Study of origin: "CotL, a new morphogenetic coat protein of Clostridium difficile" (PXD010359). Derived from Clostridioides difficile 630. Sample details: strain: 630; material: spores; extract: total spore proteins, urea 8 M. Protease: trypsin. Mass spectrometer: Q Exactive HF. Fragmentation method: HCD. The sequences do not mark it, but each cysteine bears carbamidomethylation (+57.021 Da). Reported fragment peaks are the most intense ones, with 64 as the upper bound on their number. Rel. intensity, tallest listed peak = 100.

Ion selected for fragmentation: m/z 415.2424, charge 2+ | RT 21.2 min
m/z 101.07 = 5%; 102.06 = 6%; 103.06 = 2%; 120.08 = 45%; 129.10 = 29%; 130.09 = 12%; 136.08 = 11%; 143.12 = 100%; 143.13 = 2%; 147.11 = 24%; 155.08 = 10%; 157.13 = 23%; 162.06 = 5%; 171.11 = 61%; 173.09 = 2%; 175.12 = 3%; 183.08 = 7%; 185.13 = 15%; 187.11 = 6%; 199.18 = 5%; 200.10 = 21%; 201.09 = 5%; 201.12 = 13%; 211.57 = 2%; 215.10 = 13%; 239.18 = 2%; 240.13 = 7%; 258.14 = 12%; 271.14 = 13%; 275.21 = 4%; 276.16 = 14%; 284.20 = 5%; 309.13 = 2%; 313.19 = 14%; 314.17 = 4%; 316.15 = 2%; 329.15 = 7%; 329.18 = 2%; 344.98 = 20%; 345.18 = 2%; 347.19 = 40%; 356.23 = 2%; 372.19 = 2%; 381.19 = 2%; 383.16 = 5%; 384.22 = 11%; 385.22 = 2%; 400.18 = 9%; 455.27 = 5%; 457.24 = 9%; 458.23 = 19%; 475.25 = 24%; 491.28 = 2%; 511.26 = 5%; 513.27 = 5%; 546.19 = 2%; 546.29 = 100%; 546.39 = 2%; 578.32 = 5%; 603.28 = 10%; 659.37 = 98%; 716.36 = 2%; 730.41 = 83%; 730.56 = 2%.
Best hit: VAIAQAEK
Probability: 99%
Elemental formula: C36H64N10O12; Theoretical neutral mass: 828.4705 Da; Precursor mass error: -0.3 ppm; From protein: Iron-only hydrogenase,electron-transferring subunit HymB-like (CD630_34060, Q180Q4); Protein positions: 281-288; Species: Clostridioides difficile; Order taken from the database: none
Fragment matches: 147.11 = y1 | 276.16 = y2 | 347.19 = y3 | 475.25 = y4 | 546.29 = y5 | 659.37 = y6 | 730.41 = y7 | 171.11 = b2 | 284.20 = b3 | 129.10 = y1-H2O | 130.09 = y1-NH3 | 258.14 = y2-H2O | 329.18 = y3-H2O | 457.24 = y4-H2O | 458.23 = y4-NH3 | 143.12 = a2 | 157.13 = internal AI-CO | 173.09 = internal AE-CO | 183.08 = internal AE-H2O | 185.13 = internal AI | 200.10 = internal AQ | 201.09 = internal AE | 271.14 = internal AQA | 313.19 = internal IAQ | 329.15 = internal QAE | 384.22 = internal AIAQ | 400.18 = internal AQAE | 101.07 = Q immonium | 102.06 = E immonium